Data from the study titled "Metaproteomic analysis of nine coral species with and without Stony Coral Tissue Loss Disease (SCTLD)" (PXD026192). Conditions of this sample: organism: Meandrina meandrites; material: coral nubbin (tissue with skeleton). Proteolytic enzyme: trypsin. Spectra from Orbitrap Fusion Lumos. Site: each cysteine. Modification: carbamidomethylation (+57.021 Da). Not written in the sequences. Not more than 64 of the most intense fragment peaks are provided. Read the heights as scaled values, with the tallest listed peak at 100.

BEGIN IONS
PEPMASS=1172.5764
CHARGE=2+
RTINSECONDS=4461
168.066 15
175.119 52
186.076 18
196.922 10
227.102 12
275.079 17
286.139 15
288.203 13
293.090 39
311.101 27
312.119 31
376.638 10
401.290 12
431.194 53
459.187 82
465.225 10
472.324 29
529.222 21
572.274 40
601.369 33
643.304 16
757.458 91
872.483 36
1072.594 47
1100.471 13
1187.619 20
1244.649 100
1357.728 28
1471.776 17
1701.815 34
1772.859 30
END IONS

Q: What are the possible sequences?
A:
1. (-17.03)-QEAFLADDNLGDSLDGVEALIR [0.90]

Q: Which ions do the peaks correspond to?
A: 175.119 -> y1 +R; 288.203 -> y2 +I; 401.290 -> y3 +L; 472.324 -> y4 +A; 601.369 -> y5 +E; 757.458 -> y7 +GV; 872.483 -> y8 +D; 1072.594 -> y10 +SL; 1187.619 -> y11 +D; 1244.649 -> y12 +G; 1357.728 -> y13 +L; 1471.776 -> y14 +N; 1701.815 -> y16 +DD; 1772.859 -> y17 +A; 312.119 -> b3 +(-17.03)-QEA; 459.187 -> b4 +F; 572.274 -> b5 +L; 643.304 -> b6 +A; 1100.471 -> b10; 431.194 -> a4; 286.139 -> LGD internal

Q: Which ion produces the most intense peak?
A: Ion: y12. m/z: 1244.649. Corresponds to the last 12 residues (GDSLDGVEALIR), charge 1+.

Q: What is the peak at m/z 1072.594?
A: Ion y10 is the peak at m/z 1072.594: the last 10 residues (SLDGVEALIR), charge 1+.